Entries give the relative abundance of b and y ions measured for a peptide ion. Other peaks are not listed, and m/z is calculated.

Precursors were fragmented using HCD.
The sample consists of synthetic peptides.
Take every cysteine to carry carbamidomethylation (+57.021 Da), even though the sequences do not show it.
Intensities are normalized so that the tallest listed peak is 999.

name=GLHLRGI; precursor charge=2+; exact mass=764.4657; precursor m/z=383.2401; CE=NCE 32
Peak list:
(132.102,10) <y1>
(171.113,30) <b2>
(289.182,30) <b5^2>
(298.187,999) <y5^2>
(308.172,90) <b3>
(345.224,180) <y3>
(354.729,60) <y6^2>
(458.309,639) <y4>
(595.367,539) <y5>

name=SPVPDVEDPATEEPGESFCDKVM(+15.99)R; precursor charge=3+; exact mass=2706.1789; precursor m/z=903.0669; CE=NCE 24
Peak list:
(185.092,224) <b2>
(284.160,347) <b3>
(529.742,20) <y8^2>
(549.318,41) <y4>
(595.309,41) <b6>
(671.300,184) <y11^2>
(735.821,20) <y12^2>
(839.378,61) <b8>
(934.911,367) <y16^2>
(992.425,82) <y17^2>
(1056.946,122) <y18^2>
(1058.476,41) <y8>
(1106.480,82) <y19^2>
(1163.994,61) <y20^2>
(1212.520,999) <y21^2>
(1262.054,61) <y22^2>
(1341.593,102) <y11>
(1366.601,61) <b13>

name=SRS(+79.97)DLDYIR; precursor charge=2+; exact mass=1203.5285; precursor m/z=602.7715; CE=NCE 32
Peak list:
(175.119,569) <y1>
(244.140,170) <b2>
(288.203,100) <y2>
(377.642,10) <b6^2>
(411.139,80) <b3>
(451.266,999) <y3>
(526.166,170) <b4>
(559.255,40) <y8^2>
(566.293,200) <y4>
(639.250,80) <b5>
(679.377,450) <y5>
(754.277,400) <b6>
(794.404,260) <y6>
(917.340,180) <b7>
(961.403,100) <y7>
(1030.424,100) <b8>

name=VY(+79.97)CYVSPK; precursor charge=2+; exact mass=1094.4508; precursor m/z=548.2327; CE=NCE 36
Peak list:
(147.113,270) <y1>
(244.166,949) <y2>
(331.198,999) <y3>
(343.105,579) <b2>
(430.266,170) <y4>
(503.136,390) <b3>
(593.329,220) <y5>
(666.199,140) <b4>
(753.360,509) <y6>
(765.268,20) <b5>
(996.390,500) <y7>

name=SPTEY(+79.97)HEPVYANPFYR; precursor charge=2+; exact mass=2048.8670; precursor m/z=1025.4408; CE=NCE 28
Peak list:
(175.119,110) <y1>
(286.140,20) <b3>
(338.182,20) <y2>
(415.182,50) <b4>
(582.303,210) <y4>
(658.212,140) <b5>
(696.346,100) <y5>
(696.838,30) <y11^2>
(795.271,150) <b6>
(818.353,110) <y12^2>
(882.875,60) <y13^2>
(924.313,430) <b7>
(930.447,170) <y7>
(933.398,130) <y14^2>
(981.925,50) <y15^2>
(1029.515,20) <y8>
(1120.435,80) <b9>
(1126.568,999) <y9>
(1255.611,220) <y10>
(1283.498,20) <b10>
(1354.535,40) <b11>
(1392.670,170) <y11>
(1468.578,70) <b12>
(1635.699,30) <y12>
(1875.763,10) <b15>

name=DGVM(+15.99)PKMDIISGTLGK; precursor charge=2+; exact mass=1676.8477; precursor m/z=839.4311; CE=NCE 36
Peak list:
(147.113,400) <y1>
(173.056,60) <b2>
(204.134,989) <y2>
(272.124,999) <b3>
(317.218,500) <y3>
(418.266,90) <y4>
(419.159,220) <b4>
(475.287,70) <y5>
(562.320,509) <y6>
(581.829,100) <y11^2>
(630.355,150) <y12^2>
(675.404,180) <y7>
(703.873,70) <y13^2>
(775.348,50) <b7>
(788.488,180) <y8>
(890.375,270) <b8>
(903.515,220) <y9>
(1003.459,290) <b9>
(1034.555,290) <y10>
(1116.543,60) <b10>
(1162.650,70) <y11>
(1259.703,529) <y12>

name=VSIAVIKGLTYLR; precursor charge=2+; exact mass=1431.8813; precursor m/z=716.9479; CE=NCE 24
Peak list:
(175.119,90) <y1>
(187.108,20) <b2>
(288.203,20) <y2>
(300.192,60) <b3>
(371.229,340) <b4>
(451.266,60) <y3>
(470.297,350) <b5>
(531.837,100) <y9^2>
(552.314,90) <y4>
(567.356,270) <y10^2>
(583.381,220) <b6>
(623.898,230) <y11^2>
(665.398,70) <y5>
(667.414,190) <y12^2>
(711.476,100) <b7>
(722.420,999) <y6>
(768.498,70) <b8>
(850.515,549) <y7>
(881.582,70) <b9>
(963.599,529) <y8>
(982.630,20) <b10>
(1062.667,220) <y9>
(1133.704,110) <y10>
(1258.777,20) <b12>

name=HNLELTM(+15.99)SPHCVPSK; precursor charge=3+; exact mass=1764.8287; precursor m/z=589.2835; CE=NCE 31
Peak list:
(147.113,390) <y1>
(234.145,210) <y2>
(252.109,879) <b2>
(331.198,999) <y3>
(364.181,260) <y6^2>
(365.193,160) <b3>
(412.708,500) <y7^2>
(430.266,130) <y4>
(456.224,50) <y8^2>
(494.236,410) <b4>
(529.742,60) <y9^2>
(580.265,300) <y10^2>
(588.777,230) <b10^2>
(590.297,330) <y5>
(607.320,240) <b5>
(636.807,340) <y11^2>
(668.792,420) <b11^2>
(701.329,330) <y12^2>
(708.367,50) <b6>
(718.326,509) <b12^2>
(727.356,210) <y6>
(757.871,410) <y13^2>
(766.853,60) <b13^2>
(810.369,190) <b14^2>
(814.892,390) <y14^2>
(824.408,539) <y7>
(855.403,60) <b7>
(911.440,340) <y8>
(942.435,160) <b8>
(1058.476,160) <y9>
(1159.523,180) <y10>
(1272.608,70) <y11>
(1401.650,60) <y12>

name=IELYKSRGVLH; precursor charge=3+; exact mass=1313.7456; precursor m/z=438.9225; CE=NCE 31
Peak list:
(156.077,999) <y1>
(243.134,430) <b2>
(269.161,110) <y2>
(334.696,30) <y6^2>
(356.218,30) <b3>
(398.743,180) <y7^2>
(425.251,20) <y4>
(480.275,430) <y8^2>
(523.803,30) <b9^2>
(536.817,689) <y9^2>
(581.352,20) <y5>
(601.338,599) <y10^2>
(668.384,120) <y6>
(796.479,120) <y7>
(959.542,70) <y8>
(1046.599,110) <b9>

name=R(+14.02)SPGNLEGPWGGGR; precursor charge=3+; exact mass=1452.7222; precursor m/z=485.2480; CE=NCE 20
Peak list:
(258.156,40) <b2>
(263.640,60) <b5^2>
(266.635,10) <y5^2>
(289.162,80) <y3>
(315.161,749) <y6^2>
(320.182,250) <b6^2>
(343.672,759) <y7^2>
(346.183,350) <y4>
(384.704,230) <b7^2>
(408.193,60) <y8^2>
(412.230,40) <b4>
(413.214,200) <b8^2>
(461.741,20) <b9^2>
(464.735,50) <y9^2>
(526.273,709) <b5>
(532.263,190) <y5>
(554.780,70) <b10^2>
(583.291,30) <b11^2>
(629.315,490) <y6>
(639.357,440) <b6>
(686.337,999) <y7>
(768.400,539) <b7>
(815.379,300) <y8>
(825.421,370) <b8>

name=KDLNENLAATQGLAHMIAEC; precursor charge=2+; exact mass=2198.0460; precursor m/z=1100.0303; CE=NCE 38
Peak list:
(179.048,999) <y1>
(244.129,789) <b2>
(308.091,240) <y2>
(357.213,769) <b3>
(379.128,160) <y3>
(492.212,90) <y4>
(535.777,130) <b10^2>
(565.260,230) <y10^2>
(600.299,669) <b5>
(628.318,559) <b12^2>
(714.342,400) <b6>
(760.312,739) <y6>
(788.908,370) <b15^2>
(827.426,430) <b7>
(831.349,270) <y7>
(854.428,150) <b16^2>
(898.463,509) <b8>
(969.500,490) <b9>
(1001.454,140) <y9>
(1070.548,180) <b10>
(1198.606,120) <b11>
(1230.561,90) <y11>
(1255.628,280) <b12>
(1301.598,110) <y12>
(1368.712,180) <b13>
(1372.635,180) <y13>
(1439.749,589) <b14>
(1576.808,90) <b15>

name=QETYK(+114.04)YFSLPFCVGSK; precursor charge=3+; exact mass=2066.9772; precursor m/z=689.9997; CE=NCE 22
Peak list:
(147.113,10) <y1>
(258.108,50) <b2>
(291.166,20) <y3>
(359.156,10) <b3>
(397.697,440) <y7^2>
(454.239,60) <y8^2>
(464.214,10) <b6^2>
(522.219,20) <b4>
(537.748,50) <b7^2>
(550.265,20) <y5>
(571.289,20) <y10^2>
(581.264,50) <b8^2>
(637.806,110) <b9^2>
(686.333,10) <b10^2>
(697.334,50) <y6>
(764.357,20) <b5>
(773.890,20) <y12^2>
(794.387,999) <y7>
(855.421,20) <y13^2>
(905.945,60) <y14^2>
(907.471,70) <y8>
(927.421,20) <b6>
(994.503,160) <y9>
(1074.489,20) <b7>
(1141.571,30) <y10>
(1161.521,20) <b8>
(1274.605,40) <b9>
(1304.634,10) <y11>

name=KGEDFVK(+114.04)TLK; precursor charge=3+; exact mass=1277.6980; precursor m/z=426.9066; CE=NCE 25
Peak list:
(147.113,180) <y1>
(260.197,110) <y2>
(302.195,60) <y4^2>
(315.166,30) <b3>
(351.729,50) <y5^2>
(361.245,320) <y3>
(425.263,40) <y6^2>
(430.193,350) <b4>
(459.738,20) <b7^2>
(510.261,20) <b8^2>
(547.298,20) <y8^2>
(566.803,20) <b9^2>
(575.809,20) <y9^2>
(577.262,769) <b5>
(603.382,999) <y4>
(676.330,190) <b6>
(702.451,130) <y5>
(918.468,10) <b7>

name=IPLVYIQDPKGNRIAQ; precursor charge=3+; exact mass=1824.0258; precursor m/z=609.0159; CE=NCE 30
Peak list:
(147.076,50) <y1>
(211.144,440) <b2>
(324.228,70) <b3>
(393.733,50) <y7^2>
(423.297,60) <b4>
(442.259,999) <y8^2>
(499.773,10) <y9^2>
(563.802,50) <y10^2>
(586.360,70) <b5>
(620.344,120) <y11^2>
(658.363,140) <y6>
(699.444,20) <b6>
(701.875,450) <y12^2>
(751.410,519) <y13^2>
(786.458,30) <y7>
(807.952,310) <y14^2>
(856.478,170) <y15^2>
(883.511,170) <y8>
(942.529,60) <b8>
(998.538,40) <y9>
(1126.596,30) <y10>
(1239.680,20) <y11>